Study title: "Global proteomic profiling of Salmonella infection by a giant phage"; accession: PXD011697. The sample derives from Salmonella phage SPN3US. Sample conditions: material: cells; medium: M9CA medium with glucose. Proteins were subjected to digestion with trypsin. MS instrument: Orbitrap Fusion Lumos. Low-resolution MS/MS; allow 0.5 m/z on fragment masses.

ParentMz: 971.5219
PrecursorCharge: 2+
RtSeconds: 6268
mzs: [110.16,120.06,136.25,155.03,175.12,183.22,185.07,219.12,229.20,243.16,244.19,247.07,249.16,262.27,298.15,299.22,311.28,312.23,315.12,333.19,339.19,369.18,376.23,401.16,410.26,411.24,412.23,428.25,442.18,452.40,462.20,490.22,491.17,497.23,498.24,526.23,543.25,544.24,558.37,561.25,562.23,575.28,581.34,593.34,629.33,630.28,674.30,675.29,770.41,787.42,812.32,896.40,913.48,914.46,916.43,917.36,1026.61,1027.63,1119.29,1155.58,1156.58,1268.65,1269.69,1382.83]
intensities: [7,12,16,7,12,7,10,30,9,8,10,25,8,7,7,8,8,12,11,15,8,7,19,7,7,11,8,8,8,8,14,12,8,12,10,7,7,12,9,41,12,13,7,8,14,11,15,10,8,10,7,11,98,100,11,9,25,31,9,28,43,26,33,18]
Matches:
1) M[Oxidation]VENALLEIPAGLIEASR | 99%
Theoretical neutral mass: 1941.0241 Da; Precursor error: +2.6 ppm; Matched intensity: 50%; Bonds covered: 13 of 17; Neutral mass: 1941.029 Da
Ions assigned:
mz,ion
120.06,a1
175.12,y1
219.12,a2
229.20,b2-H2O
244.19,y2-H2O
247.07,b2
262.27,y2
315.12,y3-H2O
333.19,y3
376.23,b3
462.20,y4
490.22,b4
543.25,b5-H2O
544.24,b5-NH3
558.37,y5-NH3
561.25,b5
562.23,b5 iso1
575.28,y5
674.30,b6
770.41,b7-NH3
787.42,b7
896.40,y9-NH3
913.48,y9
916.43,b8
1026.61,y10
1155.58,y11
1268.65,y12